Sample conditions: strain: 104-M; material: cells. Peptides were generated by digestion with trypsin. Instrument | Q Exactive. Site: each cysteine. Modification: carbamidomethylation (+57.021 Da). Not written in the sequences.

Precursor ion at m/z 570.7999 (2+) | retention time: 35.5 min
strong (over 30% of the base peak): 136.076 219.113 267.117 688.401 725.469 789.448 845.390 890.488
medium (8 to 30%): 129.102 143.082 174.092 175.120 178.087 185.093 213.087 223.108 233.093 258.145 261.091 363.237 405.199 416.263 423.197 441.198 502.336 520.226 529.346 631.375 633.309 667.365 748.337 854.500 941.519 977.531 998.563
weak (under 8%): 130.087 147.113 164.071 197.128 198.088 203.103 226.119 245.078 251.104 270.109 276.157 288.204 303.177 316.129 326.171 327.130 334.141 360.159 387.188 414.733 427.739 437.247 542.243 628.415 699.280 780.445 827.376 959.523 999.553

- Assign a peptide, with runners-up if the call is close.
  YSTTGETILR
Match probability: 0.99

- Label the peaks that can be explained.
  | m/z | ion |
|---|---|
| 136.08 | imm Y |
| 175.12 | y(1)+ |
| 223.11 | a(2)+ |
| 233.09 | b(2)-H2O+ |
| 251.10 | b(2)+ |
| 288.20 | y(2)+ |
| 334.14 | b(3)-H2O+ |
| 502.34 | y(4)+ |
| 631.38 | y(5)+ |
| 688.40 | y(6)+ |
| 789.45 | y(7)+ |
| 890.49 | y(8)+ |
| 959.52 | y(9)-H2O+ |
| 977.53 | y(9)+ |
Looks chimeric with: YMPDIDEEK (2+), giving y(1)+ 147.11, y(2)+ 276.16, y(3)+ 405.20, y(4)+ 520.23, y(5)+ 633.31, y(6)+ 748.34, y(7)+ 845.39